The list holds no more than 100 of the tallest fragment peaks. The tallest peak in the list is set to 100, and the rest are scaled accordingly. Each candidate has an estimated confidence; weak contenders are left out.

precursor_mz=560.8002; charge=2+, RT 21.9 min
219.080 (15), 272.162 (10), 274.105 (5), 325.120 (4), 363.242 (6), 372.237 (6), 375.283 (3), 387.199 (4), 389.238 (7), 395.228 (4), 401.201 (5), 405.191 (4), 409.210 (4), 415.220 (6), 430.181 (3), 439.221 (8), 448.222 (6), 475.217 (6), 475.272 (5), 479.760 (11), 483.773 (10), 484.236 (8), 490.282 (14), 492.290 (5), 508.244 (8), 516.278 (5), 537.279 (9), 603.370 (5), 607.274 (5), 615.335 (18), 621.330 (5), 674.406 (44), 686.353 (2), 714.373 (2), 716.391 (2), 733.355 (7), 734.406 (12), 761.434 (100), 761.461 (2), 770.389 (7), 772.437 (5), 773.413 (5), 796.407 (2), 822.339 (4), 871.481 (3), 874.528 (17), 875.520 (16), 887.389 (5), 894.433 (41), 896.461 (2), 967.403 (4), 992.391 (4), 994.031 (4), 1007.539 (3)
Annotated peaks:
| m/z | ion |
|---|---|
| 389.238 | y3 |
| 490.282 | y4 |
| 603.370 | y5 |
| 674.406 | y6 |
| 761.434 | y7 |
| 874.528 | y8 |
| 219.080 | a2 |
| 272.162 | int(ISA) |
| 415.220 | int(ALTE) |
Candidate sequences: {"DMISALTELK": "near certain"}
Modified residues: none; Formula: C48H85N11O17S; Explained intensity: 43%; Cleavages seen: 6 of 9; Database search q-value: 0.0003; From protein: Vacuolar morphogenesis protein 6 (VAM6, Q07468); Protein positions: 205-214; Protein's organism: Saccharomyces cerevisiae; Neutral mass: 1119.586 Da; Residues whose order the peaks leave open: D1-M2, E8-K10

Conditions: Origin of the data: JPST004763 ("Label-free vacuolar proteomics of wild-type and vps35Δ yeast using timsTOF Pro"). organism=Saccharomyces cerevisiae. Sample conditions: strain: BY4741; material: isolated vacuoles; genotype: vps35 deletion; time: stationary phase. Proteolysis was carried out with trypsin. Instrument | timsTOF Pro.